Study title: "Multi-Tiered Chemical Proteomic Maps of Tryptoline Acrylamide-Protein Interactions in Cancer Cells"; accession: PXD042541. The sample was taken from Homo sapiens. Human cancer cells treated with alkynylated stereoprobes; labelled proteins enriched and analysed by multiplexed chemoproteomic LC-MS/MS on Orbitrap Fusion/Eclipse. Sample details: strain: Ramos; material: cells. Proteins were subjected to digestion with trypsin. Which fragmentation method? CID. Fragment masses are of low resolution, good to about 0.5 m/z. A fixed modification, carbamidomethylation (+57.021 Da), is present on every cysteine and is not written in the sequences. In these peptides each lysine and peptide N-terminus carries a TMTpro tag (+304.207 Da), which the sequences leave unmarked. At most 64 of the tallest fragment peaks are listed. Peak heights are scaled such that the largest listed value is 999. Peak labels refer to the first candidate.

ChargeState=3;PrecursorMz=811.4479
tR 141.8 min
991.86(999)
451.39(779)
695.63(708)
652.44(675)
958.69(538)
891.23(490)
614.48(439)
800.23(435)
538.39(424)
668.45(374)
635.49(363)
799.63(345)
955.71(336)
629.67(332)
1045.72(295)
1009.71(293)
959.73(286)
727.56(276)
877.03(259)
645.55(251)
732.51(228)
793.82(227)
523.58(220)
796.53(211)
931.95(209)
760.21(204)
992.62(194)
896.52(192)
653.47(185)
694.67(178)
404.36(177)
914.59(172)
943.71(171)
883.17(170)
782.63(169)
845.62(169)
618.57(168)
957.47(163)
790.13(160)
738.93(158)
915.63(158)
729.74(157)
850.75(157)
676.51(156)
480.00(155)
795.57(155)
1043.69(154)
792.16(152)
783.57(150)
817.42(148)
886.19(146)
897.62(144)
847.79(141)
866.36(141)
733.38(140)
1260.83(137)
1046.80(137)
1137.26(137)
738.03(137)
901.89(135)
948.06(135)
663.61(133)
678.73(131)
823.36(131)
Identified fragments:
mz,ion
991.86,b15++
451.39,y1
695.63,b10++
652.44,y3
958.69,b6
891.23,b13++
538.39,y2
799.63,y4
1045.72,b7
959.73,b6 isotope
732.51,b4
760.21,b11++
896.52,y5-H2O
653.47,y3 isotope
694.67,y9++
914.59,y5
845.62,b5
618.57,b3
1043.69,y6
817.42,b12++
733.38,b4 isotope
1260.83,b9
1046.80,b7 isotope
738.03,y10++
948.06,b14++
Match: SLLNLLSSQEEDFNSK
ID confidence: 99%
Modified residues: only the fixed ones; Formula: C94[13C]14H176N22[15N]4O36; Mass error: +5.2 ppm; Intensity explained: 50%; Cleavages seen: 12 of 15; Protein match: Fanconi anemia group I protein (FANCI, Q9NVI1); Residues: 965-980; Precursor neutral mass: 2431.322 Da; Stretches of unproven order: S1-L3, S8-Q9